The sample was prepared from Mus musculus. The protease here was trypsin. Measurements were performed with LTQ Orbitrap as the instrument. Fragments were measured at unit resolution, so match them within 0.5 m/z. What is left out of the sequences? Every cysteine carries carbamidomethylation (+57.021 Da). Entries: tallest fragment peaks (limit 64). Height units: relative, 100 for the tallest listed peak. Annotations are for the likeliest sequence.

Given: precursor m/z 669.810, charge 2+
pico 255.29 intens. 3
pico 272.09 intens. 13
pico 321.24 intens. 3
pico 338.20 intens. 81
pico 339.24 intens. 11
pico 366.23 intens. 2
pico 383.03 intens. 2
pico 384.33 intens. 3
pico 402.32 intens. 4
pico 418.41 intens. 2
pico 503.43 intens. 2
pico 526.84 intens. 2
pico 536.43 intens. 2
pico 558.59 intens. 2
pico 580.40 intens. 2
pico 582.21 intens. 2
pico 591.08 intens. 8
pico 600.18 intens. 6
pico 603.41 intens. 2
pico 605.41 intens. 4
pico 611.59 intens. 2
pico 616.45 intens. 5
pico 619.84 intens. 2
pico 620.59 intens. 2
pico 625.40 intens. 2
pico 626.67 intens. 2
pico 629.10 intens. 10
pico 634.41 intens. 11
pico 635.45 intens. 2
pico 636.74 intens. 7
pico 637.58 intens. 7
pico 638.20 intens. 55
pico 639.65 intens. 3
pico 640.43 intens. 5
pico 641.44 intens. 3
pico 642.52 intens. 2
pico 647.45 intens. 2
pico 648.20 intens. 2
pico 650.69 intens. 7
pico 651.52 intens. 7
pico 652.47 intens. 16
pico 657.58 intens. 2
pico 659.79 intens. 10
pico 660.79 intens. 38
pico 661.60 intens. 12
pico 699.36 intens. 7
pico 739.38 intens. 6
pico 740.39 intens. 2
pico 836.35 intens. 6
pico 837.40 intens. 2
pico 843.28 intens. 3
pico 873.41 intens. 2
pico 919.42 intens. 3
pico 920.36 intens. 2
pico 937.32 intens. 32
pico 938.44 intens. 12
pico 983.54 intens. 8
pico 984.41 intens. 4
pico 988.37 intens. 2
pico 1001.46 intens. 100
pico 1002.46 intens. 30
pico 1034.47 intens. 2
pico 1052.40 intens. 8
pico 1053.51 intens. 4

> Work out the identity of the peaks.
mz,ion
338.20,y2
600.18,y4
699.36,y5
836.35,y6
937.32,y7
1052.40,y8
634.41,y10(2+)
402.32,b4
640.43,b6
739.38,b7
1001.46,b9
919.42,y7-H2O
1034.47,y8-H2O
384.33,b4-H2O
983.54,b9-H2O
660.79,parent-H2O(2+)
740.39,b7 iso1
837.40,y6 iso1
938.44,y7 iso1
1002.46,b9 iso1
1053.51,y8 iso1

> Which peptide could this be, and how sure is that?
ASKDTHVM(ox)DYR
Match probability: 99%

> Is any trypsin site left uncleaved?
The peptide has 1, after K3.

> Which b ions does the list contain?
b4, b6, b7 and b9.

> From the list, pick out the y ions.
y2, y4, y5, y6, y7, y8 and y10.

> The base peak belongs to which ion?
What appears at m/z 1001.46 is b9, namely the first 9 residues (ASKDTHVMD), charge 1+.